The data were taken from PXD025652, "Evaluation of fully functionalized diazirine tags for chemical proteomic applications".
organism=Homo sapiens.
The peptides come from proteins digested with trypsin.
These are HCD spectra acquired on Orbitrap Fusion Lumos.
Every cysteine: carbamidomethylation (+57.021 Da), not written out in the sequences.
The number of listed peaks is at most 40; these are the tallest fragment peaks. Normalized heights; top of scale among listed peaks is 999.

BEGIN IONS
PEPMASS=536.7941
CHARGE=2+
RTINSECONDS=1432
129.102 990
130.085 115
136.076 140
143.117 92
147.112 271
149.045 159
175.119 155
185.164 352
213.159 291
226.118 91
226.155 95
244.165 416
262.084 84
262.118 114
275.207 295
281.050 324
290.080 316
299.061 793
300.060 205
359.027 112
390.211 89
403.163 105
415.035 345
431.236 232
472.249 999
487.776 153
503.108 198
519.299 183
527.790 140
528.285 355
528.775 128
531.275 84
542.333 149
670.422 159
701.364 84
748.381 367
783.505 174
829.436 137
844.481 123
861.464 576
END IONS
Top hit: CEIKVAQPK (high)
Bonds covered: 6 of 8
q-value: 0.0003
Neutral mass: 1071.574 Da
Residues the ladder does not order: C1-E2, V5-A6
Ion assignments:
y1: 147.11
y2: 244.17
y5: 542.33
y6: 670.42
y7: 783.51
b2: 290.08
b3: 403.16
b6: 701.36
y1-18: 129.10
y1-17: 130.09
y2-18: 226.16
a2: 262.08
prec-18(2+): 527.79
prec-17(2+): 528.29